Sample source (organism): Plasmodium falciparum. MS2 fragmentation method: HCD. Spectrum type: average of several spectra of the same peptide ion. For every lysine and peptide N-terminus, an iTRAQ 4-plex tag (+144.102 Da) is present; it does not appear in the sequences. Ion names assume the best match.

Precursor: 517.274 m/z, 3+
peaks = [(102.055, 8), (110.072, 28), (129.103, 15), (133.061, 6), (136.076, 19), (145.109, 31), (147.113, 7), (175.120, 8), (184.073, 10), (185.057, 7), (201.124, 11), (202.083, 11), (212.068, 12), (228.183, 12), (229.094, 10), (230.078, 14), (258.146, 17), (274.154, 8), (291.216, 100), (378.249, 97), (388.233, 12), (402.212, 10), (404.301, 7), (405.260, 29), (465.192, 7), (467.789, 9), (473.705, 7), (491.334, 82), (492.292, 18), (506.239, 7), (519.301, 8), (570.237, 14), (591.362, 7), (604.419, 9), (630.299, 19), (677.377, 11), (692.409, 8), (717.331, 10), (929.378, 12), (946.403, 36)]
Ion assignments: immonium E at 102.055, intact tag at 145.109, int(NS-H2O) at 184.073, int(LS) at 201.124, int(NS) at 202.083, int(NN) at 229.094, int(ND) at 230.078, b1 at 274.154, y1 at 291.216, y2 at 378.249, b2 at 402.212, y3 at 491.334, y4 at 604.419, b4 at 630.299, b5 at 717.331, b7-NH3 at 929.378, b7 at 946.403
Candidate: EQNNSNDILSK (almost certain)
Elemental formula: C58[13C]6H108N18[15N]2O24
Calculated monoisotopic mass: 1548.7987 Da
Backbone bonds with an ion: 8 of 10